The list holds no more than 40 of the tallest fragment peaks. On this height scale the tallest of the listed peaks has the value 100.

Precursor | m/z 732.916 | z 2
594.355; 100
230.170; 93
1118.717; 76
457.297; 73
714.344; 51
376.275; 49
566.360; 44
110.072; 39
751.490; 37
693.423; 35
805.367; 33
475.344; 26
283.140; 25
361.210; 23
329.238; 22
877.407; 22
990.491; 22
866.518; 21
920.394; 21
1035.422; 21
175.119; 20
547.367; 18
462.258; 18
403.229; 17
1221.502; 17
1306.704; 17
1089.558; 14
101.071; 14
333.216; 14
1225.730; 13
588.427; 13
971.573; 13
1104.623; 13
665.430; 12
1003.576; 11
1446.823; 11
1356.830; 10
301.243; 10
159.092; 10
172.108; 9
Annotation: y1 376.28, y2 475.34, y3 588.43, y4 751.49, y5 866.52, y6 1003.58, y7 1104.62, b1 361.21, b2 462.26, b4 714.34, b5 877.41, b6 990.49, b7 1089.56, a1 333.22, imm H 110.07, tag ion 230.17
Likeliest peptide: [TMT6plex]-MTHDYIVK[TMT6plex]
Confidence in the match: 99%
Modified residues: a TMT 6/10/11-plex tag on the N-terminus and a TMT 6/10/11-plex tag on K8 | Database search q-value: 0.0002 | Protein match: 33 kDa chaperonin (hslO, P64400) | Position in protein: 1-8 | Species: Staphylococcus aureus | Neutral mass: 1463.817 Da

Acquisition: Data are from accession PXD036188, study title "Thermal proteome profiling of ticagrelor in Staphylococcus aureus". Sample from Staphylococcus aureus. Conditions of this sample: tmt mix: ticagrelor doses and temperatures (2D thermal proteome profiling). The protein sample was treated with trypsin for digestion. Mass spectrometer used: Q Exactive.